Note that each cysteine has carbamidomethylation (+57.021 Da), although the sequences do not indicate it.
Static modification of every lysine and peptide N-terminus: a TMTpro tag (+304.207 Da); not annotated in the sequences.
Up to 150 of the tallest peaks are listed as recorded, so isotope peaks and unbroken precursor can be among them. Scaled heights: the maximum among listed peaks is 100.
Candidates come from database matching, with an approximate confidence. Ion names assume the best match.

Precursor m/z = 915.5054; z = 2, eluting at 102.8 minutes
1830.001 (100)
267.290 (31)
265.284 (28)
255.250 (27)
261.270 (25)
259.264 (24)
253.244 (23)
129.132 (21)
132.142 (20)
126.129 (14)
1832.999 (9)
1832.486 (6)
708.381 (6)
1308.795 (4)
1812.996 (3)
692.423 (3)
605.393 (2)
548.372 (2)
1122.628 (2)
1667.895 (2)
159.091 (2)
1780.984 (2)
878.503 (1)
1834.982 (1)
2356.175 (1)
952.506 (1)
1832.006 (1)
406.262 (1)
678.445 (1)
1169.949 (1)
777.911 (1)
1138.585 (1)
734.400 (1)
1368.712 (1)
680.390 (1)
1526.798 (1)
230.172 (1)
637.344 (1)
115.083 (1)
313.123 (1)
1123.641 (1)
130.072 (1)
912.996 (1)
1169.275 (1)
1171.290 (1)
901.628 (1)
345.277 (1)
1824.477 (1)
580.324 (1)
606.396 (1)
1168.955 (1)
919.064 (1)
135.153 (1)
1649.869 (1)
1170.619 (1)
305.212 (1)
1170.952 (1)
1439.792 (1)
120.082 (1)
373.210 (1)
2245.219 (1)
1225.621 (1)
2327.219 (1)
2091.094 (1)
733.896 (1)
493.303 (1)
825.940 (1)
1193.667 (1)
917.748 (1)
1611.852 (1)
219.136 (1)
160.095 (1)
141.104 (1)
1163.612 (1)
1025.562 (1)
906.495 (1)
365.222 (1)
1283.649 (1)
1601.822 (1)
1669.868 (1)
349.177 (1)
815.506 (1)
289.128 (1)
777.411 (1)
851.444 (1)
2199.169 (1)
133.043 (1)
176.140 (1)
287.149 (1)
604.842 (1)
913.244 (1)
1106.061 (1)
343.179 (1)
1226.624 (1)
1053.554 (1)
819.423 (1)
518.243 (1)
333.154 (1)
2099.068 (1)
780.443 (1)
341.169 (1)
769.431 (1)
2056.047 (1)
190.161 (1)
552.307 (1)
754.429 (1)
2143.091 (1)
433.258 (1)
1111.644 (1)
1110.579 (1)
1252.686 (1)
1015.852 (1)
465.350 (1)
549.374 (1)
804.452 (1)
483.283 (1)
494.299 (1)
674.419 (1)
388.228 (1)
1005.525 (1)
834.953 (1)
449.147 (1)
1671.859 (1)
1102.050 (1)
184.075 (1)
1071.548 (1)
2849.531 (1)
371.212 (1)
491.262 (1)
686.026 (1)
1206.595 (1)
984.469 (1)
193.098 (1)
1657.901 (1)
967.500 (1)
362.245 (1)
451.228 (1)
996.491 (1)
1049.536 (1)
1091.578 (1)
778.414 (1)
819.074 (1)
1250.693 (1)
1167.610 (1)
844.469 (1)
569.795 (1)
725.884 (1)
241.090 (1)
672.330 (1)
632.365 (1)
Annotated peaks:
- 548.372: y2 +PK
- 605.393: y3 +G
- 692.423: y4 +S
- 878.503: y5 +W
- 1025.562: y6 +F
- 1122.628: y7 +P
- 1193.667: y8 +A
- 1250.693: y9 +G
- 406.262: b1 +T
- 580.324: b3 +SS
- 637.344: b4 +G
- 708.381: b5 +A
- 952.506: b7 +PF
- 1138.585: b8 +W
- 1225.621: b9 +S
- 674.419: y4-H2O
- 680.390: a5
- 906.495: p-H2O 2+
- 1830.001: p
- 120.082: immonium F
- 159.091: immonium W
- 305.212: tag ion
- 126.129: tag reporter
- 129.132: tag reporter
- 132.142: tag reporter
- 135.153: tag reporter
- 160.095: immonium W iso1
- 549.374: y2 iso1
- 606.396: y3 iso1
- 1123.641: y7 iso1
- 1226.624: b9 iso1
Leading candidate: TSSGAPFWSGPK, probability 0.90
Elemental formula: C72[13C]14H130N16[15N]4O23; Monoisotopic mass: 1828.9969 Da; Error: -0.3 ppm; From protein: Ubiquitin-like modifier-activating enzyme 1 (Uba1, G3IBG3); Observed mass: 1828.996 Da; Specificity: one end was not made by the enzyme

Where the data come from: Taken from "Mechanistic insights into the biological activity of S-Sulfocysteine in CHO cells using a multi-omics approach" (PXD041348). Organism of origin: Cricetulus griseus. Experimental condition: run type: fraction series; strain: CHO-K1 GS; material: cells; extract: tryptic peptides, high pH reversed-phase fraction; fraction: fraction 4. Proteolysis was carried out with trypsin. Spectra from timsTOF Pro.